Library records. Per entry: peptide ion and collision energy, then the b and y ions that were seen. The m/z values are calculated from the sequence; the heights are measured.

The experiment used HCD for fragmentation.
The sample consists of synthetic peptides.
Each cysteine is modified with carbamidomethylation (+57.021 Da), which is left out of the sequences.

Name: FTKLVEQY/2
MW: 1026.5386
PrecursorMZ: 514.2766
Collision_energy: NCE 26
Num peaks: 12
182.081 100 y1
249.123 12 b2
310.140 13 y2
359.710 7 b6++
377.218 7 b3
423.740 19 b7++
490.302 14 b4
589.371 31 b5
718.413 33 b6
779.430 26 y6
846.472 39 b7
880.477 19 y7

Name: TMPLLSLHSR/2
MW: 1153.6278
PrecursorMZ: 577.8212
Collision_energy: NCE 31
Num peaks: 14
175.119 4 y1
233.095 11 b2
262.151 5 y2
330.148 3 b3
356.709 7 y6++
399.210 10 y3
413.251 7 y7++
461.777 100 y8++
512.294 9 y4
527.297 3 y9++
599.326 43 y5
712.410 65 y6
825.494 22 y7
922.547 88 y8

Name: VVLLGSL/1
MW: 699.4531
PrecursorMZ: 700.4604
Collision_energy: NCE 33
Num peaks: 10
132.102 4 y1
199.144 77 b2
219.134 17 y2
276.155 11 y3
312.228 100 b3
389.239 16 y4
425.312 6 b4
482.334 4 b5
502.324 12 y5
569.366 3 b6

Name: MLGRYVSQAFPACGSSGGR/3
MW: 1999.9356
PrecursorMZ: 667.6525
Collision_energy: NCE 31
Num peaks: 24
175.119 2 y1
245.132 4 b2
340.643 2 y7++
360.697 1 b6++
376.194 2 y4
404.213 1 b7++
424.688 40 y9++
458.254 1 b4
463.226 3 y5
468.242 4 b8++
498.222 6 y10++
503.761 5 b9++
520.247 14 y6
680.278 23 y7
720.386 5 b6
751.315 17 y8
807.418 2 b7
848.368 100 y9
878.913 4 y17++
935.477 7 b8
995.436 7 y10
1006.514 28 b9
1066.474 3 y11
1153.582 17 b10